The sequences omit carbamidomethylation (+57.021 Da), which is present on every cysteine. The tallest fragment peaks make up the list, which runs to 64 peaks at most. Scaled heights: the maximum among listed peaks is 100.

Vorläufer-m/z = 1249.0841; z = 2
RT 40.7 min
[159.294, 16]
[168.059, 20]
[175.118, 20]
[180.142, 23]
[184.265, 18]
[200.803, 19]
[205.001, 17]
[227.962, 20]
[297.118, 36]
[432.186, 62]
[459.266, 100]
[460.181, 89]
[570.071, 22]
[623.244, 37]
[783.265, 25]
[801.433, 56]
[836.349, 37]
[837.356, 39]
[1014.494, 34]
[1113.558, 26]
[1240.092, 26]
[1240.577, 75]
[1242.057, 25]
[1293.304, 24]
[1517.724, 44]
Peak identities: y1 +R at 175.118 | y4 +NLG at 459.266 | y7 +ARD at 801.433 | b3 +[Gln->pyro-Glu]-QNA at 297.118 | b4 +Y at 460.181 | b5 +Y at 623.244 | b7 +NV at 836.349 | y9-NH3 at 1014.494 | y10-NH3 at 1113.558 | a4 at 432.186 | precursor-NH3++ at 1240.577 | b7 M+1 at 837.356
Peptide candidates: {"[Gln->pyro-Glu]-QNAYYNVQSASASVTEARDNLGR": "90%"}
Modifications: cyclisation to pyroglutamate on the N-terminus
Elemental formula: C104H161N33O39
Theoretical neutral mass: 2496.1629 Da
Explained intensity: 67%
Bonds covered: 7 of 22
Protein: Efflux transporter, RND family, MFP subunit (Fjoh_1672, A5FJB3)
Taxon: Flavobacterium johnsoniae
Neutral mass: 2496.154 Da
Stretches of unproven order: Q1-A3, N6-V7, Q8-E16, A17-D19, N20-G22

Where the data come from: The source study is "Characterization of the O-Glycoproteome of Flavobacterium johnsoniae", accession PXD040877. Sample source (organism): Flavobacterium johnsoniae UW101. Sample details: strain: UW101; extract: SDS-PAGE gel bands, trypsin digest. Protein cleavage by trypsin. Instrument = Orbitrap Fusion Lumos.